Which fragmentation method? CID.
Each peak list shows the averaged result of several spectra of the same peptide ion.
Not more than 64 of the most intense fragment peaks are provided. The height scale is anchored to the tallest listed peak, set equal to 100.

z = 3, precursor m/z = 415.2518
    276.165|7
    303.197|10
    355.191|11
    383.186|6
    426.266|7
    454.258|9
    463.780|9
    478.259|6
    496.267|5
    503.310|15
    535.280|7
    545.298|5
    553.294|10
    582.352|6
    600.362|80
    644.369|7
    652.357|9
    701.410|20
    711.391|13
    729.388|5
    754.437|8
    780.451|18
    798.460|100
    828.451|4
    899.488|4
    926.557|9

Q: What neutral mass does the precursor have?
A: Computed: 1242.734 Da. Method: (m/z − 1.00728) × 3.

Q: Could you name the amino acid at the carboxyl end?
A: Lysine, i.e. K.

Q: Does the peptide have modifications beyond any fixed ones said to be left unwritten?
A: No reportable modification.

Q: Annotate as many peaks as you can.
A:
mz,ion
303.197,y3
503.310,y5
600.362,y6
701.410,y7
798.460,y8
926.557,y9
463.780,y9++
644.369,b6
828.451,b8
582.352,y6-H2O
780.451,y8-H2O
276.165,FK internal
355.191,PSIG internal
383.186,PTPS internal
454.258,PSIGV internal
496.267,PTPSI internal
553.294,PTPSIG internal

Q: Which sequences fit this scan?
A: VAFKPTPSIGVK [very strong, 99%]

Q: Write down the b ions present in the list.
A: b6 and b8.

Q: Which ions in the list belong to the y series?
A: y3, y5, y6, y7, y8 and y9.

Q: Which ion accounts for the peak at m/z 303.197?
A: The ion y3 accounts for m/z 303.197: the last 3 residues (GVK), charge 1+.